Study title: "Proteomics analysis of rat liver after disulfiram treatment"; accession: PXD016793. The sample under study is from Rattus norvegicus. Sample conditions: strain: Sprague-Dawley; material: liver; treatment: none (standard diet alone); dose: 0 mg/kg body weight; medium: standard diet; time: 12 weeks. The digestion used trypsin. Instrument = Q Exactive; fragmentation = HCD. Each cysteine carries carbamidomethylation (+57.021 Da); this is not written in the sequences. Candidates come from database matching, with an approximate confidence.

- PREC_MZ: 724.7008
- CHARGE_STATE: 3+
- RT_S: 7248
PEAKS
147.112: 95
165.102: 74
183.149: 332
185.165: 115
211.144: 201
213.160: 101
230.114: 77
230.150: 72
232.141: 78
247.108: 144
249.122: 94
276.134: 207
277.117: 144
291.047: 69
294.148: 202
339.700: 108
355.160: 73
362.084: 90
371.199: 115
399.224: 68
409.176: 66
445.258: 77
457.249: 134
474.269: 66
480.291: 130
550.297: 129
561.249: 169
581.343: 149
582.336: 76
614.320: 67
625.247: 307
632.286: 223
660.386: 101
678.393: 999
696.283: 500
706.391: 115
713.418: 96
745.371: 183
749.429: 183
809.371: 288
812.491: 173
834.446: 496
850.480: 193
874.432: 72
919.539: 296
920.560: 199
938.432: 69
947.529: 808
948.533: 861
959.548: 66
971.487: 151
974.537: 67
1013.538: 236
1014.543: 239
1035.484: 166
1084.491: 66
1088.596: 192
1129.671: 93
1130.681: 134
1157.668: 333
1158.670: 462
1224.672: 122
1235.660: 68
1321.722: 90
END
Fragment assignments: 147.112 y1 +K; 294.148 y2 +M(ox); 409.176 y3 +D; 625.247 y5 +SE; 696.283 y6 +A; 809.371 y7 +L; 1084.491 y9 +FQ; 713.418 b6; 812.491 b7 +V; 959.548 b8 +F; 480.291 b8^2; 1088.596 b9 +E; 1235.660 b10 +F; 230.150 y2-CH4SO; 277.117 y2-NH3; 561.249 y5-CH4SO; 632.286 y6-CH4SO; 745.371 y7-CH4SO
Assignment: IKELTQVFEFQLASEDM(ox)K, secure, 99%
Modifications: oxidation on M17
Theoretical neutral mass: 2171.0820 Da
Mass error: -0.7 ppm
Cleavages seen: 11 of 17
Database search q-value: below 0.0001
Measured neutral mass: 2171.081 Da
Order not shown by the fragments: I1-Q6, S14-E15